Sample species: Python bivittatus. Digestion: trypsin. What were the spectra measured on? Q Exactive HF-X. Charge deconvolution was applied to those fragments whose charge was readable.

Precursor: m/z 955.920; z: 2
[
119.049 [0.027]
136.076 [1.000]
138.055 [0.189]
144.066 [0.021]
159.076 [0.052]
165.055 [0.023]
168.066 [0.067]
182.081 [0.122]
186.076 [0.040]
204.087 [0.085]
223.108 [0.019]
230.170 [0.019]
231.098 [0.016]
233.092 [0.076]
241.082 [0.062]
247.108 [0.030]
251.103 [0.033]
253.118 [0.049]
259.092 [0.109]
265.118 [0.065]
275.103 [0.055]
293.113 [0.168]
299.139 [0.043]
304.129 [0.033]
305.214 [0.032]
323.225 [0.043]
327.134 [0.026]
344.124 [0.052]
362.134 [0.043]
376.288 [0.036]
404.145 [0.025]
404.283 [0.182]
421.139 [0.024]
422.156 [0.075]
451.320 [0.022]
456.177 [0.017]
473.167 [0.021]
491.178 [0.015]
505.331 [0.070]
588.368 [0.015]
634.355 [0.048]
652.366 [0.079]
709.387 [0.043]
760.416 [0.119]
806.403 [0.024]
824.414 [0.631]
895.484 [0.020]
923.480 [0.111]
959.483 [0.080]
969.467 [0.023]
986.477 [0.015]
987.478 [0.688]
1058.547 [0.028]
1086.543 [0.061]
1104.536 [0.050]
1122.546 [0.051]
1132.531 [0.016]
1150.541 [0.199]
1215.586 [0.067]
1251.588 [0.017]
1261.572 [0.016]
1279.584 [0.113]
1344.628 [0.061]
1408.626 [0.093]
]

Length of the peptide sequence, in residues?
Residue count: 13.

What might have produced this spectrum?
(+304.21)-VTM(+15.99)GDYYEEYSAY (prob. 0.99)

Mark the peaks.
136.076,Imm-Y
987.478,b6+
824.414,b5+
1150.541,b7+
404.283,b1+
293.113,int(YE)
182.081,y1+
760.416,b5-CH4SO+
1279.584,b8+
923.480,b6-CH4SO+
259.092,int(EE)
1408.626,b9+
959.483,a6+
652.366,b3+
233.092,int(YS-H2O)
422.156,int(YEE)
505.331,b2+
1215.586,b8-CH4SO+
265.118,int(YE-CO)
241.082,int(EE-H2O)
1086.543,b7-CH4SO+
1344.628,b9-CH4SO+
275.103,int(YE-H2O)
159.076,int(SA)
1122.546,a7+
253.118,y2+
634.355,b3-H2O+
709.387,b4+
299.139,int(YY-CO)
376.288,a1+
251.103,int(YS)
305.214,cleaved tag
327.134,int(YY)
404.145,int(YEE-H2O)
806.403,b5-H2O+
421.139,int(TM(+15.99)GD)
969.467,b6-H2O+
223.108,int(YS-CO)
456.177,int(YYE)
1251.588,a8+
1132.531,b7-H2O+
1261.572,b8-H2O+
231.098,int(EE-CO)
588.368,b3-CH4SO+

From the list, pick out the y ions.
y1 and y2.